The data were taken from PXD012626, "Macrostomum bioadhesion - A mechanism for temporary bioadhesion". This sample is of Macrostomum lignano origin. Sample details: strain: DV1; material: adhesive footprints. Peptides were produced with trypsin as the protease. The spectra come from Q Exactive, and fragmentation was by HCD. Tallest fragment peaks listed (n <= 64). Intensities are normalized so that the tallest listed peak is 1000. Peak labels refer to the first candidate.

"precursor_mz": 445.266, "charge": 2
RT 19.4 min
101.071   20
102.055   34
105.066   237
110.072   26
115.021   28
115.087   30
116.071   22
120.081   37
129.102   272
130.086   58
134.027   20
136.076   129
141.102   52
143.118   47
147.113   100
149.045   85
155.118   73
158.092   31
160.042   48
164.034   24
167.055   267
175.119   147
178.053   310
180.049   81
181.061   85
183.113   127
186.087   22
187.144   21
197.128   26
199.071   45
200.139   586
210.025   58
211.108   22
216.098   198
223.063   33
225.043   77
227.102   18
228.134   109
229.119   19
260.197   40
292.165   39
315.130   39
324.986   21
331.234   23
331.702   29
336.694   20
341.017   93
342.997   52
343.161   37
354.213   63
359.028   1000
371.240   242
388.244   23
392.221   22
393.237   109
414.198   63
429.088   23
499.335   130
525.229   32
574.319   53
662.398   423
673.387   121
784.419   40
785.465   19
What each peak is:
- immonium Y, 136.076
- y1-NH3, 158.092
- y1, 175.119
- a2, 200.139
- b2-NH3, 211.108
- b2, 228.134
- y5(2+), 331.702
- y3-NH3, 354.213
- y3, 371.240
- y6(2+), 388.244
- y4, 499.335
- y5, 662.398
Candidate sequences:
1. NIYKPVR	0.98
Mods: none
Chemical formula: C41H68N12O10
Calculated mass: 888.5181 Da
Bonds covered: 5 of 6
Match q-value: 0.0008
Neutral mass: 888.517 Da